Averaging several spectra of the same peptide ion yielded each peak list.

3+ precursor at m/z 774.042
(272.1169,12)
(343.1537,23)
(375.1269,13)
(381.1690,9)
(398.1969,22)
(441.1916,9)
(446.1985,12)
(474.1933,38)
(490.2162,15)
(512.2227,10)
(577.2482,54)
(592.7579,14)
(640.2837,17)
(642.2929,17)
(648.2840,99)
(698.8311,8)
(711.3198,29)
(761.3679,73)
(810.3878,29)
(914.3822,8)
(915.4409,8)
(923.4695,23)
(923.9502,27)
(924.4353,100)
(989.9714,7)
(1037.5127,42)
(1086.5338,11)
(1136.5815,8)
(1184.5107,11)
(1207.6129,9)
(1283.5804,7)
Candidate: GVDAMPEDVAQAVLYLASDEAR
Conf.: 0.99
Elemental formula: C99H158N26O36S
Calculated monoisotopic mass: 2319.1053 Da
Residues whose order the peaks leave open: G1-D3, P6-V9, A10-Q11, D19-R22
Marked peaks:
b(3)+ 272.1169
b(4)+ 343.1537
int(PEDV) 441.1916
a(5)+ 446.1985
b(5)+ 474.1933
y(4)+ 490.2162
int(PEDVA) 512.2227
y(5)+ 577.2482
int(PEDVAQ) 640.2837
y(6)+ 648.2840
y(7)+ 761.3679
b(9)+ 914.3822
y(17)-NH3++ 915.4409
y(17)++ 923.9502
y(8)+ 924.4353
y(9)+ 1037.5127
y(10)+ 1136.5815
b(12)+ 1184.5107
y(11)+ 1207.6129
b(13)+ 1283.5804

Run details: Organism: Zea mays. The experiment used CID for fragmentation.